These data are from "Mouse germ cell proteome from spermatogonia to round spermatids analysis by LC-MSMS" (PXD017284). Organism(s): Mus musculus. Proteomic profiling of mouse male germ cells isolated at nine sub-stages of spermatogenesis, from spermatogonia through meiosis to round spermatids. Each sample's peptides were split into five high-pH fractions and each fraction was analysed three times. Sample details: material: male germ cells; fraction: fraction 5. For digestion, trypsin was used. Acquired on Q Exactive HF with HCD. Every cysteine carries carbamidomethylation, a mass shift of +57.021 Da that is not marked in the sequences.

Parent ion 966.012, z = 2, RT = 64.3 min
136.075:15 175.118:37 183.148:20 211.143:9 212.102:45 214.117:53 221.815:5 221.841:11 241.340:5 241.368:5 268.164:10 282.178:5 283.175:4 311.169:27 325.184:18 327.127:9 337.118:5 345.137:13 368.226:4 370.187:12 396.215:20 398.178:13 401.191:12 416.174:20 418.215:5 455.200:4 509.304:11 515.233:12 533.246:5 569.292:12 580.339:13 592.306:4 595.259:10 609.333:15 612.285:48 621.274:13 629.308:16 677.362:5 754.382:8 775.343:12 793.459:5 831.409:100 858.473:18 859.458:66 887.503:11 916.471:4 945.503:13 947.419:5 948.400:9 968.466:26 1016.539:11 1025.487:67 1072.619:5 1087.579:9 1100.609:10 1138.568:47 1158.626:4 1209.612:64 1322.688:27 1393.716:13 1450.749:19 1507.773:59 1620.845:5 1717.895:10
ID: VNPLGGAIALGHPLGCTGAR
ID confidence: 99%
Mods: only the fixed ones | Chemical formula: C83H139N27O24S | Matched intensity: 68% | Bond coverage: 14 of 19 | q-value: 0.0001 | Order not shown by the fragments: P13-L14, G15-A19
Fragment matches:
175.12: y1+
183.15: int(PL-CO)
211.14: int(PL)
212.10: int(NP)
214.12: b2+
268.16: int(PLG)
283.18: a3+
311.17: b3+
325.18: int(NPL)
509.30: int(PLGGAI)
592.31: b7-NH3+
609.33: b7+
621.27: y6+
754.38: y16++
793.46: b9+
831.41: y8+
859.46: y18++
916.47: y19++
968.47: y9+
1025.49: y10+
1072.62: a12+
1100.61: b12+
1138.57: y11+
1209.61: y12+
1322.69: y13+
1393.72: y14+
1450.75: y15+
1507.77: y16+
1620.85: y17+
1717.90: y18+